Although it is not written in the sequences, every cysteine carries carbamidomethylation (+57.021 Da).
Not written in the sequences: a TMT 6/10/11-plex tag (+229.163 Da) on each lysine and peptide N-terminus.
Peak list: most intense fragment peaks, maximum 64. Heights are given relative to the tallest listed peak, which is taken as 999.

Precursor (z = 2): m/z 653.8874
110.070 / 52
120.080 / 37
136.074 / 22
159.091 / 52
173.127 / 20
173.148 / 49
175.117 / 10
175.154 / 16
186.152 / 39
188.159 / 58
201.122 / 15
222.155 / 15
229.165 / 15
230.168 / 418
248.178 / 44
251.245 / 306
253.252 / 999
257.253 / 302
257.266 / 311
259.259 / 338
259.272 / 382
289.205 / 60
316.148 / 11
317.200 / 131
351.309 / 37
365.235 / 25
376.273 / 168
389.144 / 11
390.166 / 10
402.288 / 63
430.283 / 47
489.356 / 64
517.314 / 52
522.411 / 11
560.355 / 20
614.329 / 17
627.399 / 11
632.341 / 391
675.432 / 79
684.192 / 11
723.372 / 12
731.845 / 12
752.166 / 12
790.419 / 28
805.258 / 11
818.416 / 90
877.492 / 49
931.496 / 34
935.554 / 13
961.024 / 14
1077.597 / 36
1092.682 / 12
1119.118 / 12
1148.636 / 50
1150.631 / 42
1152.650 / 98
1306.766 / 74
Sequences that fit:
1. SLSDWLK	very strong, 98%
Modifications: only the fixed ones
Elemental formula: C55[13C]8H101N11[15N]2O16
Error: -7.3 ppm
Backbone bonds with an ion: 6 of 6
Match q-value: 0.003
Protein: carbamoyl-phosphate synthase (glutamine-hydrolyzing) (MGAL_10B013023, A0A8B6BPD6)
Residues: 104-110
Species: Mytilus galloprovincialis
Measured neutral mass: 1305.760 Da
Peak annotations: {"y1": 376.273, "y2": 489.356, "y3": 675.432, "y5": 877.492, "b1": 317.200, "b2": 430.283, "b3": 517.314, "b4": 632.341, "b5": 818.416, "b6": 931.496, "b4-H2O": 614.329, "a1": 289.205, "a2": 402.288, "a5": 790.419, "p": 1306.766, "int. LSD": 316.148, "int. SDW": 389.144, "W immonium": 159.091, "whole tag": 230.168}

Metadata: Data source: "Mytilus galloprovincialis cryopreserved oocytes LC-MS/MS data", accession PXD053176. Taxonomy: Mytilus galloprovincialis. Sample conditions: material: oocytes; multiplexed conditions: seawater control, DMSO 1.5 M, ethylene glycol 1.5 M, each cryoprotectant with flash freezing or monitored slow freezing; fraction: 7. Proteins were proteolysed with trypsin. Spectra from LTQ Orbitrap Elite.